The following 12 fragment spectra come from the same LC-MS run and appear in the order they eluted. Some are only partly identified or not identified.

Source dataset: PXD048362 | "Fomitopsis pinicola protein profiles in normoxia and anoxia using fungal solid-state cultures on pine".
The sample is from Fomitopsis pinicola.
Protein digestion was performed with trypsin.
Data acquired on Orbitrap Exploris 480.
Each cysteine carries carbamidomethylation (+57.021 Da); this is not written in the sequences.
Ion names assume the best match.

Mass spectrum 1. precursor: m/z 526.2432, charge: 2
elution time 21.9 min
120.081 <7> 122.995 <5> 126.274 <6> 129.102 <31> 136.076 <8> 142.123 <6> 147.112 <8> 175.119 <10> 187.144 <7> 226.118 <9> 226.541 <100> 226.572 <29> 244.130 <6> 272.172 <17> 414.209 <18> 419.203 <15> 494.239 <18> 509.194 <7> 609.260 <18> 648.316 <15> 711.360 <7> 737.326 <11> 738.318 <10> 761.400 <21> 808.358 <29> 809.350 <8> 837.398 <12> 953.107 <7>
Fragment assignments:
- y1 +R, 175.119
- y4 +GFD, 494.239
- y5 +D, 609.260
- y6 +Q, 737.326
- y7 +A, 808.358
- b3 +GSV, 244.130
- y3-H2O, 419.203
- b3-H2O, 226.118
- Imm-F, 120.081
Sequence: GSVAQDGFDR, 0.99
Modifications: none
Order taken from the database: G1-V3, G7-D9

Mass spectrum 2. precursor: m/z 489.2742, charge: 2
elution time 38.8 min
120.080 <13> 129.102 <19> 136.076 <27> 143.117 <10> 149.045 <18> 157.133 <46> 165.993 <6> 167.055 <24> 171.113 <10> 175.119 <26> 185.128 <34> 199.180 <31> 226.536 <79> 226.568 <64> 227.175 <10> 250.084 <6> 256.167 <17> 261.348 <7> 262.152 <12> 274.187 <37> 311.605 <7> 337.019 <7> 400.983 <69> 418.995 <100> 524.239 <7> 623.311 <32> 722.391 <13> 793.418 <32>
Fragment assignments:
- y1 +R, 175.119
- y2 +V, 274.187
- y5 +YAD, 623.311
- y6 +V, 722.391
- y7 +A, 793.418
- b2 +AI, 185.128
- b3 +A, 256.167
- a2, 157.133
- Imm-Y, 136.076
Sequence: AIAVYADVR, 0.99
Modifications: none
Order taken from the database: A1-I2, Y5-D7

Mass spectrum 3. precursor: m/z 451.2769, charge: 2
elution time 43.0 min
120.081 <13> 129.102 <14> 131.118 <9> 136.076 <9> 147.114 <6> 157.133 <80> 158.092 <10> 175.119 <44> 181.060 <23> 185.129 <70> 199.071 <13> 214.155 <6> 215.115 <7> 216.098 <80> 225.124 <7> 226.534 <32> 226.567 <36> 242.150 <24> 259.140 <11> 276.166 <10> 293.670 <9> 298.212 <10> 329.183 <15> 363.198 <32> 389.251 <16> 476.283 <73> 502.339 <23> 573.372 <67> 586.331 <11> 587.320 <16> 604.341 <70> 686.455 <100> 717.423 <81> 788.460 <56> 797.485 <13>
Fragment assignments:
- y1 +R, 175.119
- y2 +T, 276.166
- y3 +L, 389.251
- y4 +I, 502.339
- y5 +A, 573.372
- y6 +L, 686.455
- b2 +SQ, 216.098
- b3 +L, 329.183
- y1-NH3, 158.092
- y2-NH3, 259.140
- y7-NH3, 797.485
- b2-NH3, 199.071
- LAI internal, 298.212
Sequence: SQLAILTR, 0.99
Modifications: none
Order taken from the database: S1-Q2

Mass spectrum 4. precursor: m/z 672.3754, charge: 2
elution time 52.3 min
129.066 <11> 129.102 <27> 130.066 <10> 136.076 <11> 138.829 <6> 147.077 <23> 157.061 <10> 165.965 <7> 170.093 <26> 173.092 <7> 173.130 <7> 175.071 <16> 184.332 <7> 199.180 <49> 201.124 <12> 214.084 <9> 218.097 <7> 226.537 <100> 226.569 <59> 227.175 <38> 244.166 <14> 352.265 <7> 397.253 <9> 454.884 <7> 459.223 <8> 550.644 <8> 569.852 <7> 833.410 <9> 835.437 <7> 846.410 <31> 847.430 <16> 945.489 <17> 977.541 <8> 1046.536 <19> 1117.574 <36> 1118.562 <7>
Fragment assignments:
- y2 +PK, 244.166
- y9, 945.489
- y10 +T, 1046.536
- y11 +A, 1117.574
- b2 +LL, 227.175
- y1-H2O, 129.102
- a2, 199.180
Sequence: LLATVGESLDTPK, 0.90
Modifications: none
Order taken from the database: V5-T11, P12-K13

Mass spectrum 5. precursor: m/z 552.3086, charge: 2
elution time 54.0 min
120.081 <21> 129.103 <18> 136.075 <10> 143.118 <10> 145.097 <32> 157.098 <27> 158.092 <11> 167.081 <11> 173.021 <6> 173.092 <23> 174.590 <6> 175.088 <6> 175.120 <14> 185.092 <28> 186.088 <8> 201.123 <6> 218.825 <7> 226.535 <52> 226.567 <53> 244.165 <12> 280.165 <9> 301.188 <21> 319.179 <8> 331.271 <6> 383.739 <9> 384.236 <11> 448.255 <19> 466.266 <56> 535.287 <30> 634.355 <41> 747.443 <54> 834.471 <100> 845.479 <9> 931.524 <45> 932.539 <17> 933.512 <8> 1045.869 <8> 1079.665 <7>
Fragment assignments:
- y2 +PK, 244.165
- y3 +G, 301.188
- y4 +F, 448.255
- y5 +S, 535.287
- y6 +V, 634.355
- y7 +L, 747.443
- y8 +S, 834.471
- y9 +P, 931.524
- y9(2+), 466.266
- b2 +AT, 173.092
- y1-H2O, 129.103
- a2, 145.097
- PS-CO internal, 157.098
- PS-H2O internal, 167.081
- PS internal, 185.092
- SL internal, 201.123
- Imm-F, 120.081
Sequence: ATPSLVSFGPK, 0.99
Modifications: none
Order taken from the database: A1-T2, P10-K11

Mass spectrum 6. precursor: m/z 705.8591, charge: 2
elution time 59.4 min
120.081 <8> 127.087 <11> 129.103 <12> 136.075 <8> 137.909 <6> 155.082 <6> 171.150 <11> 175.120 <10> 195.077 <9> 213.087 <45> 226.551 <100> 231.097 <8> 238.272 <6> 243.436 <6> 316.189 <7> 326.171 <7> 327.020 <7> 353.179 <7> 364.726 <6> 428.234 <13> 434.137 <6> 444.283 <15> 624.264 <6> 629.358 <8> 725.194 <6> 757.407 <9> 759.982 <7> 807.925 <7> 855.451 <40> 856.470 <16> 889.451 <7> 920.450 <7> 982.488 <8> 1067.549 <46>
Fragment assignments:
- y4, 444.283
- y6 +AN, 629.358
- y8 +PE, 855.451
- y8(2+), 428.234
- y10 +PD, 1067.549
- b2 +(+42.01)-ST, 231.097
- y1-H2O, 129.103
- b2-H2O, 213.087
- b3-H2O, 326.171
- a3, 316.189
- PDPEAN internal, 624.264
Sequence: (+42.01)-STLPDPEANPVTK, 0.90
Modifications: acetylation on the N-terminus
Order taken from the database: S1-T2, P4-D5, P6-E7, A8-N9, P10-K13

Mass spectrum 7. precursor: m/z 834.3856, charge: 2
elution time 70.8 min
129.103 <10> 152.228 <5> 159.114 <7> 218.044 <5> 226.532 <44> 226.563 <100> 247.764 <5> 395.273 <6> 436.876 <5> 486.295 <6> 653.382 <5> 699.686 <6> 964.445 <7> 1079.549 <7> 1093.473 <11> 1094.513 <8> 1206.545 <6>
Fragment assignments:
- y8, 964.445
- y9 +E, 1093.473
- y10 +L, 1206.545
- a2, 159.114
Sequence: SVQM(+15.99)LEEAMETVER, 0.60; something unlisted, 0.40

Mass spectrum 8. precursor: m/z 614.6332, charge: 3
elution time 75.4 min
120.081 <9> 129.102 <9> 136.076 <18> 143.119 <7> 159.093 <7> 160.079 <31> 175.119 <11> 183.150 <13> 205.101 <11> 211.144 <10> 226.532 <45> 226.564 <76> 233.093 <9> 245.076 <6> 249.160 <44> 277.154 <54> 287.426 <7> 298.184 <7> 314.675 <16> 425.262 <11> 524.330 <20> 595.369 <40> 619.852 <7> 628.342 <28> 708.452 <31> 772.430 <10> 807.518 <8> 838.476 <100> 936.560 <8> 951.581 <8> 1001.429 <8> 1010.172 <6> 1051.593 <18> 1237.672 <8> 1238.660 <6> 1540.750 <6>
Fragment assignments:
- y1 +R, 175.119
- y3 +HL, 425.262
- y4 +V, 524.330
- y5 +A, 595.369
- y5(2+), 298.184
- y6 +I, 708.452
- y7 +V, 807.518
- y8 +E, 936.560
- y9 +D, 1051.593
- y10 +W, 1237.672
- b2 +MT, 233.093
- a2, 205.101
- Imm-W, 159.093
Sequence: MTDQEWDEVIAVHLR, 0.99
Modifications: none
Order taken from the database: M1-T2, D3-E5, H13-L14

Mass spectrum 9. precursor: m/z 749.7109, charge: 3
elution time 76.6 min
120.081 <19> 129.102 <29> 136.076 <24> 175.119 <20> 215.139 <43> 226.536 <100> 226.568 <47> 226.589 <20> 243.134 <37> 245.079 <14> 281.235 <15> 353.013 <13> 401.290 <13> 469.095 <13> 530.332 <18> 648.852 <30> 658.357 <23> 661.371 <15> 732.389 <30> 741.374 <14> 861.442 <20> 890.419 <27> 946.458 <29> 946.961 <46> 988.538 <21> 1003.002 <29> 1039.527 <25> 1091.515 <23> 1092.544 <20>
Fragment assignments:
- y1 +R, 175.119
- y3 +IL, 401.290
- y4 +E, 530.332
- y6 +SD, 732.389
- y7 +E, 861.442
- y9 +ET, 1091.515
- y16(2+), 946.458
- y17(2+) +I, 1003.002
- b2 +EL, 243.134
- b9-H2O, 1039.527
- a2, 215.139
- y16(2+) M+1, 946.961
Sequence: ELILADRDMVETESDEILR, 0.90
Modifications: none
Order taken from the database: E1-L2, L4-V10, E11-T12, S14-D15

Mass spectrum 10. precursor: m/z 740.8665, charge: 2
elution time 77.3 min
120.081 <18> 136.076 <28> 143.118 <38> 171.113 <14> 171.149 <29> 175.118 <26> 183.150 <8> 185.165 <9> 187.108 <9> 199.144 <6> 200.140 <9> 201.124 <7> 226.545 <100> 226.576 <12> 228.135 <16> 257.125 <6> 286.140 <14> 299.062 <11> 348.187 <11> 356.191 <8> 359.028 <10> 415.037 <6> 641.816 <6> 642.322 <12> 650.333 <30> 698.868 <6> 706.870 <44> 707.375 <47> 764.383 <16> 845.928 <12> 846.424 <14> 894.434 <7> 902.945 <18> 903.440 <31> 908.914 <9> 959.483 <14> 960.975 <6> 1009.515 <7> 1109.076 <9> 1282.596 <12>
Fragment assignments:
- y3 +SNK, 348.187
- y6 +WMV, 764.383
- y11, 1282.596
- b2 +VV, 199.144
- b8, 903.440
- a2, 171.149
- Imm-F, 120.081
Sequence: VVGDFAQWMVSNK, 0.90
Modifications: none
Order taken from the database: G3-Q7, M9-V10, S11-K13

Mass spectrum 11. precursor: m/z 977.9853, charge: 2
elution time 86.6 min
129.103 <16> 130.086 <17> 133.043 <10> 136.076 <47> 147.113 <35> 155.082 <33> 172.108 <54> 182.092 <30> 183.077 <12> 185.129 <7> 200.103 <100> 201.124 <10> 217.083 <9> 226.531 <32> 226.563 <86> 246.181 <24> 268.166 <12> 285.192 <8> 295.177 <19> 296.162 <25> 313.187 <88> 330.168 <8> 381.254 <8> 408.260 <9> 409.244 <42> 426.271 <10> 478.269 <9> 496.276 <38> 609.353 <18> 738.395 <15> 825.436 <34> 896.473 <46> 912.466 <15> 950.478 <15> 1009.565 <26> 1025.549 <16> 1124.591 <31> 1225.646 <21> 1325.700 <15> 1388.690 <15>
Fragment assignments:
- y7, 912.466
- y8 +L, 1025.549
- y9 +V, 1124.591
- y11 +SN, 1325.700
Sequence: GNGGSGTVSNVLFENFISR, 0.60; something unlisted, 0.40

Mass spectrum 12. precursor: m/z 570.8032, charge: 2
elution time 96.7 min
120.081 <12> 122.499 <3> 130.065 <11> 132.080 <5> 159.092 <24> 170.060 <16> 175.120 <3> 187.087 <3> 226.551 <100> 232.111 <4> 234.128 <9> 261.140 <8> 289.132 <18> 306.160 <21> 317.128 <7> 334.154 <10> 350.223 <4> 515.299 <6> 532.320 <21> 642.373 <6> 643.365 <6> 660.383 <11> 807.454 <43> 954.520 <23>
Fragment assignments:
- y4, 532.320
- y5 +Q, 660.383
- y6 +F, 807.454
- y7 +F, 954.520
- b2 +WF, 334.154
- y4-NH3, 515.299
- a2, 306.160
- Imm-F, 120.081
- Imm-W, 159.092
Sequence: WFFQPLRF, 0.99
Modifications: none
Order taken from the database: P5-F8